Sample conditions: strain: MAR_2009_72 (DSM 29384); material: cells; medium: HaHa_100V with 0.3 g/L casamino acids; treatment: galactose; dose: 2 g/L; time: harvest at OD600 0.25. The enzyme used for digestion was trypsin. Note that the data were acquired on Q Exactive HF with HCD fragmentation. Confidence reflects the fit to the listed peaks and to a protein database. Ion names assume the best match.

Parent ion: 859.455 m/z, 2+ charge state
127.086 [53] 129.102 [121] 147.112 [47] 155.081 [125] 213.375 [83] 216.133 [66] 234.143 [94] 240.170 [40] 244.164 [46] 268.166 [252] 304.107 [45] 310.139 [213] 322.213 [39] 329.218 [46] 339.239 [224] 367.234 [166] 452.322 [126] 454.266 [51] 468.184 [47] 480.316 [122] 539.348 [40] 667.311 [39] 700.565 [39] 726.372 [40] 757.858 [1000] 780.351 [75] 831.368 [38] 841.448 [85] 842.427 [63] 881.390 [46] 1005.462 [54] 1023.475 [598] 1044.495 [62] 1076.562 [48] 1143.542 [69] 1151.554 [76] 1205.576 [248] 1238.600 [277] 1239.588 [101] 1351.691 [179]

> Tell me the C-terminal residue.
K (lysine).

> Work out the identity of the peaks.
ion	m/z
a2	127.086
y1-H2O	129.102
y1	147.112
b2	155.081
y2-H2O	216.133
y2	234.143
a3	240.170
b3	268.166
internal ISK	329.218
a4	339.239
b4	367.234
a5	452.322
b5	480.316
y6	667.311
y10-H2O	1005.462
y10	1023.475
y11	1151.554
y12	1238.600
y13	1351.691

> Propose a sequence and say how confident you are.
GPLVISKPSTAFGNDSK
ID confidence: 90%

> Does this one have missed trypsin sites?
No site was missed.

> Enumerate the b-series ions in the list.
b2, b3, b4 and b5.

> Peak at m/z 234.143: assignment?
The ion y2 gives the peak at m/z 234.143; it corresponds to the last 2 residues (SK), charge 1+.

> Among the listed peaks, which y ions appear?
y1, y2, y6, y10, y11, y12 and y13.